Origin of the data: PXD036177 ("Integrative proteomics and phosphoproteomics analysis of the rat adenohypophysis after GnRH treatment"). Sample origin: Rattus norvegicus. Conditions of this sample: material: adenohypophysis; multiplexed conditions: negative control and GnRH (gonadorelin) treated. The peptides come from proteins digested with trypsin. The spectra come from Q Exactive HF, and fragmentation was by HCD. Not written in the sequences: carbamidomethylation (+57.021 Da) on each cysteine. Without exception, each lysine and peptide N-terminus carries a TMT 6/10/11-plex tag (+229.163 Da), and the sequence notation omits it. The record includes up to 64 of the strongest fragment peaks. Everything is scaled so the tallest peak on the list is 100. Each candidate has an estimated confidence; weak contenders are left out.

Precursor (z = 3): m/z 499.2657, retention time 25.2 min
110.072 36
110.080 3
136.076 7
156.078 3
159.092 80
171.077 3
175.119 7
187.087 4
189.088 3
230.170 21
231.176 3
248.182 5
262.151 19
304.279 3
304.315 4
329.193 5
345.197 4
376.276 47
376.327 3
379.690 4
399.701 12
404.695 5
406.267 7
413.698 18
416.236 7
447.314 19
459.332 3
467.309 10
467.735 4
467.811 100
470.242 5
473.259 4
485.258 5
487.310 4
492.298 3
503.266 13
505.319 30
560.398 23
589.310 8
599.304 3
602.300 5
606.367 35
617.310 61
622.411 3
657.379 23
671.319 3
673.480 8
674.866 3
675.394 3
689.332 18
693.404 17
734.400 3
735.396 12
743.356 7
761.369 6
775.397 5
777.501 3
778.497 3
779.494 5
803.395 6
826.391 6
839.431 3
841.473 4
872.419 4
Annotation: 376.276: y1, 505.319: y2, 606.367: y3, 693.404: y4, 345.197: b1, 416.236: b2, 503.266: b3, 617.310: b4, 803.395: b5, 487.310: y2-H2O, 675.394: y4-H2O, 485.258: b3-H2O, 599.304: b4-H2O, 872.419: b6-H2O, 775.397: a5, 171.077: int ST-H2O, 189.088: int ST, 159.092: W immonium, 230.170: intact tag
Putative peptide: DASNWSTEK (confidence 99%)
Modified residues: only the fixed ones
Theoretical neutral mass: 1494.7720 Da
Intensity explained: 44%
Bonds covered: 8 of 8
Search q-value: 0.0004
Observed mass: 1494.775 Da
Residues the ladder does not order: none